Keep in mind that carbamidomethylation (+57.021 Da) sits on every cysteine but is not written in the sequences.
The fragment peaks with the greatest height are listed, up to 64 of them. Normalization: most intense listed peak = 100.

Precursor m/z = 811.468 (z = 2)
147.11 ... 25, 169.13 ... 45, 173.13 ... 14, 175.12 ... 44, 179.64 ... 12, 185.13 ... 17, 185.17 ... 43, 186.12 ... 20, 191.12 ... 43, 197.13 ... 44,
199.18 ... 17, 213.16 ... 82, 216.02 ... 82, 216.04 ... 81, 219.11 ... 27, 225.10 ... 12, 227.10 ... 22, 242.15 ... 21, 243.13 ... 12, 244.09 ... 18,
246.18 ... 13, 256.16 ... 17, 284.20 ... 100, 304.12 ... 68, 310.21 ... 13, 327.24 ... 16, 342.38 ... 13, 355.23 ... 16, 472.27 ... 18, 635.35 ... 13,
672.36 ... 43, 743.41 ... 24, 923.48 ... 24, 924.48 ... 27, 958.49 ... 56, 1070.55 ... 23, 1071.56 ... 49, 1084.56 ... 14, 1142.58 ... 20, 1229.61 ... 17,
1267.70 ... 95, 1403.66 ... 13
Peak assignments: int. PV-CO = 169.13, y1 = 175.12, int. LA = 185.13, a2 = 185.17, int. PV = 197.13, b2 = 213.16, int. PE = 227.10, int. LAA = 256.16, b3 = 284.20, int. PVI = 310.21, a4 = 327.24, b4 = 355.23, y6 = 672.36, y7 = 743.41, y9 = 958.49, y12 = 1267.70
Peptide: VLAAPVISQAPEALSR
Confidence: secure, 99%
Elemental formula: C72H124N20O22
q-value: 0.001
Protein's organism: Bos taurus

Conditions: The sample material stems from Bos taurus. Experimental condition: material: anterior pituitary; time: 21 weeks of age. Digested with trypsin. Spectra from Q Exactive HF, fragmentation method HCD.